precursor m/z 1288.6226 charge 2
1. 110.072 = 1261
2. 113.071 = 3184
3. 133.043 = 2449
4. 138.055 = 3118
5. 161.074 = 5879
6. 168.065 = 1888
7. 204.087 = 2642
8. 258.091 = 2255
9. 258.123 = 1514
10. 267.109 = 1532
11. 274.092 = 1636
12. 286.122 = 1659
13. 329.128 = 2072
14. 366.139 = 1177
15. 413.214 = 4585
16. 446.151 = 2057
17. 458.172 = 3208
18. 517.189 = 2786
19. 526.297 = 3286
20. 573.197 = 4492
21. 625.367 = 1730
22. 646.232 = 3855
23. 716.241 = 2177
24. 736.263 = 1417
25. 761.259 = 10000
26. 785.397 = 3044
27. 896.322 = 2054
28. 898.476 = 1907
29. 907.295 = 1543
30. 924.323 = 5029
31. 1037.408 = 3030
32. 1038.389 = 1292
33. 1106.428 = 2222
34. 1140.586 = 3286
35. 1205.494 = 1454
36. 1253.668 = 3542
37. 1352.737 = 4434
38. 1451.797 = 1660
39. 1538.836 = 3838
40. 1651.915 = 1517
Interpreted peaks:
413.21 y3
526.30 y4
625.37 y5
785.40 y6
898.48 y7
1140.59 y9
1253.67 y10
1352.74 y11
1451.80 y12
1538.84 y13
1651.92 y14
1038.39 b8
907.30 b7-H2O
329.13 int. PC[+57.0215]A
458.17 int. PC[+57.0215]AE
573.20 int. PC[+57.0215]AED
736.26 int. PC[+57.0215]AEDY
110.07 H immonium
133.04 C(cam) immonium
Best hit: [+42.0106]-M[+15.9949]PC[+57.0215]AEDYLSVVLNQLC[+57.0215]VLHEK, fairly high
Mods: acetylation on the N-terminus, oxidation on M1, carbamidomethylation on C3 and carbamidomethylation on C16
Elemental formula: C111H178N28O36S3
Calculated monoisotopic mass: 2575.2121 Da
Backbone bonds with an ion: 11 of 20
Protein: Albumin (ALB, P02768)
Residues the ladder does not order: M1-Y7, N13-Q14, H19-K21

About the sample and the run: Taxonomy: Homo sapiens. Sample details: material: cerebrospinal fluid; method: label-free nanoLC-MS/MS, Q Exactive DDA Top12. MS/MS fragmentation: HCD.